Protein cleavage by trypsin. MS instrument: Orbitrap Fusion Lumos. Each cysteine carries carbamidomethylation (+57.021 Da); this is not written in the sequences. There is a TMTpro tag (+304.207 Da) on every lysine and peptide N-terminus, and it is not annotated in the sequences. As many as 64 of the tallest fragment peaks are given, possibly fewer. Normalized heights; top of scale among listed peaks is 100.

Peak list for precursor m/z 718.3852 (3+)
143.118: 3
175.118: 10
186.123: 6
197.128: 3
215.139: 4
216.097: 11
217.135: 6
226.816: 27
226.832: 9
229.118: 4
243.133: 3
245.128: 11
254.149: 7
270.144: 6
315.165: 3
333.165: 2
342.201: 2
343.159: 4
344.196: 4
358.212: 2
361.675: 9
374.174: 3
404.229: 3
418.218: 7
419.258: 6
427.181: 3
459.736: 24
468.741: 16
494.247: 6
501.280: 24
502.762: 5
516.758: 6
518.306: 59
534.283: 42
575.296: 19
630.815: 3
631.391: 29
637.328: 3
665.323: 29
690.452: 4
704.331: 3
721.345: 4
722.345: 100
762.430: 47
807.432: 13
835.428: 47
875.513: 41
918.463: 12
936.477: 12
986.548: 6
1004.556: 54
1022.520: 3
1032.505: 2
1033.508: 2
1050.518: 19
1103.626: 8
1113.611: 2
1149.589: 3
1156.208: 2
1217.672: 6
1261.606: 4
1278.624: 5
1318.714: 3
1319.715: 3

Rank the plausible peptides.
NDMGLTNVEIMIPFVR
Confidence: very high, 99%

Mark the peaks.
175.118 -> y1, 197.128 -> int(LT-H2O), 215.139 -> int(LT), 216.097 -> int(TN), 217.135 -> int(PF-CO), 229.118 -> int(VE), 243.133 -> int(EI), 245.128 -> int(PF), 315.165 -> int(TNV), 342.201 -> int(VEI), 343.159 -> int(NVE), 344.196 -> int(PFV), 358.212 -> int(IMI), 374.174 -> int(EIM), 404.229 -> y3-NH3, 419.258 -> b1, 501.280 -> y4-NH3, 518.306 -> y4, 534.283 -> b2, 631.391 -> y5, 637.328 -> a3, 665.323 -> b3, 704.331 -> b4-H2O, 722.345 -> b4, 762.430 -> y6, 807.432 -> a5, 835.428 -> b5, 875.513 -> y7, 918.463 -> b6-H2O, 936.477 -> b6, 986.548 -> y8-H2O, 1004.556 -> y8, 1022.520 -> a7, 1032.505 -> b7-H2O, 1033.508 -> b7-H2O isotope, 1050.518 -> b7, 1103.626 -> y9, 1149.589 -> b8, 1217.672 -> y10, 1261.606 -> b9-NH3, 1278.624 -> b9, 1318.714 -> y11, 1319.715 -> y11 isotope

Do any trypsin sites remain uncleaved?
Count: 0.

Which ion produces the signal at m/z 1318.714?
The peak at m/z 1318.714 is the ion y11, which here means the last 11 residues (TNVEIMIPFVR), charge 1+.

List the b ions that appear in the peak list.
b1, b2, b3, b4, b5, b6, b7, b8 and b9.